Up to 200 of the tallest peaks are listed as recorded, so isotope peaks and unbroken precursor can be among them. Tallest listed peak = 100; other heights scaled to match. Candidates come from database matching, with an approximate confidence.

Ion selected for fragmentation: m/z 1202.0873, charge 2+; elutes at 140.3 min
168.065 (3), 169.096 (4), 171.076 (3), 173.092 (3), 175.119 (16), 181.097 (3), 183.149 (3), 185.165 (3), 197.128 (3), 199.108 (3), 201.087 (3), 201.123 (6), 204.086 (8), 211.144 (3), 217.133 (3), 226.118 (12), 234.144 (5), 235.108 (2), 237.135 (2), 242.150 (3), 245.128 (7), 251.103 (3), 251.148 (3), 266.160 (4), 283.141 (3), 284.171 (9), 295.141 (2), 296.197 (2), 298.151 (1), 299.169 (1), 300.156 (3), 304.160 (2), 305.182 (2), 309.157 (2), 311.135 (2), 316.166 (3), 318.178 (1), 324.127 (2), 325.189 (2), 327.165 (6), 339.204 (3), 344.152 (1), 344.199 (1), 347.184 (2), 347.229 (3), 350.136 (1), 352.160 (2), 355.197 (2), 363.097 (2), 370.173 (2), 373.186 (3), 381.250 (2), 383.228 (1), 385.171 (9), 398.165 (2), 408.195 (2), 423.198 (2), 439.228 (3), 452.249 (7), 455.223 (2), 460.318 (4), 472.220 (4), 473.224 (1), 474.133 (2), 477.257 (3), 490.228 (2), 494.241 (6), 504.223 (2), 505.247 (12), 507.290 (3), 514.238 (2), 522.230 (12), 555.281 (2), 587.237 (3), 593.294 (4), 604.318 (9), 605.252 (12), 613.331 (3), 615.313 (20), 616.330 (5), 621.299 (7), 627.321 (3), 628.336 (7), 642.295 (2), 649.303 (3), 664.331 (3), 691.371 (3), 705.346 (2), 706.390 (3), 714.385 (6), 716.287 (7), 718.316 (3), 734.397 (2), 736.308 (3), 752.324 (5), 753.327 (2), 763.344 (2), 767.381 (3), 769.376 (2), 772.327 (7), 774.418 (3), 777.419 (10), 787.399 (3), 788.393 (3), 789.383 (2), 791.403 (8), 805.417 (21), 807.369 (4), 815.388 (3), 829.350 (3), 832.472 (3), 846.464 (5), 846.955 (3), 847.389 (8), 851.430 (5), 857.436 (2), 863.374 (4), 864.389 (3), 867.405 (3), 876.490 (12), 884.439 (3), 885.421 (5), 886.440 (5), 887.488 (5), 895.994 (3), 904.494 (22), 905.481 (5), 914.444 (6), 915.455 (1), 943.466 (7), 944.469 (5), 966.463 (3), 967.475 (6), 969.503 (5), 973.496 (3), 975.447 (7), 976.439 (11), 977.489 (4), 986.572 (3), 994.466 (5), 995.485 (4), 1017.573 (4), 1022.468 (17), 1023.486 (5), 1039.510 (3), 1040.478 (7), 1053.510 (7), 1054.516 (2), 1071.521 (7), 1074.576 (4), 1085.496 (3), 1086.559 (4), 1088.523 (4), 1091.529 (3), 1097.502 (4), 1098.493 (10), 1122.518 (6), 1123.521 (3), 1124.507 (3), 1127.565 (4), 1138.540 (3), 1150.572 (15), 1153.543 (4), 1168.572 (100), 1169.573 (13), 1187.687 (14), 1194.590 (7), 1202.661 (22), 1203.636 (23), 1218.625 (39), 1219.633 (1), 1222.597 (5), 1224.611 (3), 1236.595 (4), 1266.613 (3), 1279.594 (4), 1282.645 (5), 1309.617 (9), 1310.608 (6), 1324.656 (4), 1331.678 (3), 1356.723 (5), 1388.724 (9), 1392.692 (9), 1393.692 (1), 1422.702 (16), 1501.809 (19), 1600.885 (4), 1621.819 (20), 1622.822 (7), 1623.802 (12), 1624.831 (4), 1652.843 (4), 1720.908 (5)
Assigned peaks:
284.171 → y2 +HK
613.331 → y5 +SEL
886.440 → y7 +SW
943.466 → y8 +G
1071.521 → y9 +Q
1168.572 → y10 +P
245.128 → b2 +FP
316.166 → b3 +A
373.186 → b4 +G
752.324 → b7 +TYD
1122.518 → b10 +ELQ
266.160 → y2-18
1053.510 → y9-18
1150.572 → y10-18
1392.692 → y12-17
298.151 → b3-18
976.439 → b9-18
217.133 → a2
226.118 → int. PAG
283.141 → int. PQG
327.165 → int. PAGT
339.204 → int. QIP
370.173 → int. PQGS
490.228 → int. PAGTY
605.252 → int. PAGTYD
753.327 → b7 isotope
944.469 → y8 isotope
1054.516 → y9-18 isotope
1123.521 → b10 isotope
1169.573 → y10 isotope
1393.692 → y12-17 isotope
Interpretation: FPAGTYDELQIPQGSWSELHK
Match confidence: 99%
Modifications: none; Chemical formula: C110H159N27O34; Calculated monoisotopic mass: 2402.1543 Da; Mass error: +2.4 ppm; Order not fixed by the main ion series: F1-P2, T5-D7, E8-Q10, S15-W16, S17-L19, H20-K21

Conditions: This one is from Schistosoma mansoni. Conditions of this sample: material: male head; time: adult, 45 days after mouse infection; sex: male. Proteins were subjected to digestion with trypsin.